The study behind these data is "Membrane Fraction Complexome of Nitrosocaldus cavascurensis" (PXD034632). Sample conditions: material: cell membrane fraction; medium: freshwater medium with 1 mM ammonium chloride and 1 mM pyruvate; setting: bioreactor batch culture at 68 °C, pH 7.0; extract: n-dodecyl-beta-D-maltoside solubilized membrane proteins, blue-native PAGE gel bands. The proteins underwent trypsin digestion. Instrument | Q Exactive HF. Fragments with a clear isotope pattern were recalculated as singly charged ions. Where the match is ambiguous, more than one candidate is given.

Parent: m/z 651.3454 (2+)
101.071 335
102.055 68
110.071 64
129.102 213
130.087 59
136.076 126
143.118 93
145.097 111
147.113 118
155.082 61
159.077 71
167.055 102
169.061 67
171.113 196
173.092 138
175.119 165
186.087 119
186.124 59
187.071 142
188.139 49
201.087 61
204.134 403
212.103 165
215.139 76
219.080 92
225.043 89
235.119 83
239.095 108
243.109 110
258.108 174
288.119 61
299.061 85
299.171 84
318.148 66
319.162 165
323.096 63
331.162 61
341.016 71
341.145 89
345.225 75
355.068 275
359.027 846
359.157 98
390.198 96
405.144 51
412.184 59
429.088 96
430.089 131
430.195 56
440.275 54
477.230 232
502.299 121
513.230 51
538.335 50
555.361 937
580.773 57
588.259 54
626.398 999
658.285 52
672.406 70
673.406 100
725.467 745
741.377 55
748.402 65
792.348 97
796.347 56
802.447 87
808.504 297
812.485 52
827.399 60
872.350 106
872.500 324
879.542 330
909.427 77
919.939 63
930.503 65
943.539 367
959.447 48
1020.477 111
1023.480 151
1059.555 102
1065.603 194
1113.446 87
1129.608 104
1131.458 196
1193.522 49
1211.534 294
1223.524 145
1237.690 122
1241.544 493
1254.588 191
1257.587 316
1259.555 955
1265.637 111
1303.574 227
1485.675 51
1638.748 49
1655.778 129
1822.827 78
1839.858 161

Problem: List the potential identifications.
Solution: ATGEAM(+15.99)VAPLGLR 99%

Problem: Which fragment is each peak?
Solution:
102.055	Imm-E
145.097	a2
155.082	b2-H2O
173.092	b2
175.119	y1
212.103	b3-H2O
258.108	GEA internal
288.119	TGE internal
318.148	AM(+15.99)V internal
331.162	a4
341.145	b4-H2O
345.225	y3
359.157	b4
405.144	GEAM(+15.99) internal
412.184	b5-H2O
430.195	b5
513.230	b6-CH4SO
538.335	y5-NH3
555.361	y5
626.398	y6
658.285	b7-H2O
725.467	y7
808.504	y8-CH4SO
872.500	y8
879.542	y9-CH4SO
943.539	y9
1065.603	y11-CH4SO
1129.608	y11

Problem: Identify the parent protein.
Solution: Putative radical SAM domain protein (NCAV_0861, A0A2K5AQV2), residues 53 to 65.

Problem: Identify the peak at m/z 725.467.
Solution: That peak, m/z 725.467, is y7: the last 7 residues (VAPLGLR), charge 1+.

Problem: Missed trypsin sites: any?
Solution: Missed sites: 0.

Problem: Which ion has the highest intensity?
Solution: The ion at m/z 626.398 is y6, corresponding to the last 6 residues (APLGLR), charge 1+.